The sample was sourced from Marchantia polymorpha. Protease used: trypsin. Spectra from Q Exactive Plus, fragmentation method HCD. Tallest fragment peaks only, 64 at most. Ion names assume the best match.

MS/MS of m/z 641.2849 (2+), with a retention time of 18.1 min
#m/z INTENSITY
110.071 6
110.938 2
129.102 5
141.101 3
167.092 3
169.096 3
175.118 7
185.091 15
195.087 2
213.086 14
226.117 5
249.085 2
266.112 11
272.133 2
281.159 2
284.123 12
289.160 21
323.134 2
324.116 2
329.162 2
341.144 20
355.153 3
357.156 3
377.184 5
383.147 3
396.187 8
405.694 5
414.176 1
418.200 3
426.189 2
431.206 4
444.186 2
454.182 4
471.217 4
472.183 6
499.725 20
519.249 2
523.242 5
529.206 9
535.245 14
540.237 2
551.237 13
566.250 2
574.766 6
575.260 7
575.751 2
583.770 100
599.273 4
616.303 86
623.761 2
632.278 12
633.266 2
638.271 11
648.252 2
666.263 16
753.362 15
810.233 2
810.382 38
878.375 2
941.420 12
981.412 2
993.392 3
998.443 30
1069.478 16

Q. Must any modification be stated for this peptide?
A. No, nothing to report.

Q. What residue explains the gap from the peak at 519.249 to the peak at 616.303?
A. The gap is 97.054, which matches proline (P), residue mass 97.053.

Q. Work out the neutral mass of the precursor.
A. In daltons, 1280.555, from (m/z − 1.00728) × 2.

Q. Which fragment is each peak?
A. 175.118 y1 +R | 289.160 y2 +N | 418.200 y3 +E | 519.249 y4 +T | 616.303 y5 +P | 753.362 y6 +H | 377.184 y6^2+ | 810.382 y7 +G | 405.694 y7^2+ | 941.420 y8 +M | 471.217 y8^2+ | 998.443 y9 +G | 499.725 y9^2+ | 1069.478 y10 +A | 535.245 y10^2+ | 583.770 y11^2+ +P | 213.086 b2 +DP | 284.123 b3 +A | 341.144 b4 +G | 472.183 b5 +M | 529.206 b6 +G | 666.263 b7 +H | 272.133 y2-17 | 599.273 y5-17 | 981.412 y9-17 | 574.766 y11-18^2+ | 575.260 y11-17^2+ | 266.112 b3-18 | 323.134 b4-18 | 648.252 b7-18 | 185.091 a2 | 444.186 a5 | 638.271 a7 | 632.278 precursor-18^2+ | 141.101 int PA-28 | 167.092 int GH-28 | 169.096 int PA | 195.087 int GH | 226.117 int PAG | 357.156 int PAGM | 383.147 int GMGH | 414.176 int PAGMG | 551.237 int PAGMGH | 110.071 Imm-H

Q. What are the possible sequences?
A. {"DPAGMGHPTENR": "near certain, 99%"}

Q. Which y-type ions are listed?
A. y1, y2, y3, y4, y5, y6, y7, y8, y9, y10 and y11.

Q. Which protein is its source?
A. sulfate adenylyltransferase (AXG93_2767s1070, A0A176VUX1), residues 388 to 399.

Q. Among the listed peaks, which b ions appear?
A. b2, b3, b4, b5, b6 and b7.